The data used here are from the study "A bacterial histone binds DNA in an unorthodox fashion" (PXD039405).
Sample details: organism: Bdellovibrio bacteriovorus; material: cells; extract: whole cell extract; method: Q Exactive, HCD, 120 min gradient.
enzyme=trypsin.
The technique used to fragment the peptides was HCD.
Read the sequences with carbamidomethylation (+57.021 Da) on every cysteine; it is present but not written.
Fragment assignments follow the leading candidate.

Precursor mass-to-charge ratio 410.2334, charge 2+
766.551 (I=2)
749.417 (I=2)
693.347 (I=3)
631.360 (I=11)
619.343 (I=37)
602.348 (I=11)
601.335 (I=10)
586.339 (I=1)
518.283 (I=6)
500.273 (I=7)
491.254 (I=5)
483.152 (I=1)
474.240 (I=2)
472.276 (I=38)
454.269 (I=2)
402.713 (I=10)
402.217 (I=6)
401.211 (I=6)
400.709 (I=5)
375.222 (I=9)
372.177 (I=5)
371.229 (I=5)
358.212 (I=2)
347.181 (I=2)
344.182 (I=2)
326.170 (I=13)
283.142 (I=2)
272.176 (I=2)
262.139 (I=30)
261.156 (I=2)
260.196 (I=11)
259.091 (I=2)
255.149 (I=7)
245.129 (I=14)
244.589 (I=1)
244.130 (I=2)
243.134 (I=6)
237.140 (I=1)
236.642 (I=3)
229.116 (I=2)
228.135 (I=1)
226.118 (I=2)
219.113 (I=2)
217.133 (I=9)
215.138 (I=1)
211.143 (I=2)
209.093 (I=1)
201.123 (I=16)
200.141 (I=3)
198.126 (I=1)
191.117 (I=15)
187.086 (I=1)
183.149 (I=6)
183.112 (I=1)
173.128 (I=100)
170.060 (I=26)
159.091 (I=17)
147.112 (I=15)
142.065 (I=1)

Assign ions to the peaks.
y_1 147.112
y_2 262.139
y_3 375.222
y_4 472.276
y_4 2+ 236.642
y_5 619.343
b_2 201.123
y_2-H2O 244.130
y_4-H2O 454.269
y_5-H2O 601.335
b_2-H2O 183.112
a_2 173.128
int PI-CO 183.149
int PI 211.143
int FP-CO 217.133
int ID 229.116
int FP 245.129
int PID 326.170
int IFP 358.212

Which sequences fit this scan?
SIFPIDK - confident

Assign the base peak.
At m/z 173.128: a_2, corresponding to the first 2 residues (SI), charge 1+, minus CO.

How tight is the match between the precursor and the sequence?
The computed m/z is 410.2342; the error is therefore -1.9 ppm.

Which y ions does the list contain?
y1, y2, y3, y4 and y5.

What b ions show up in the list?
b2.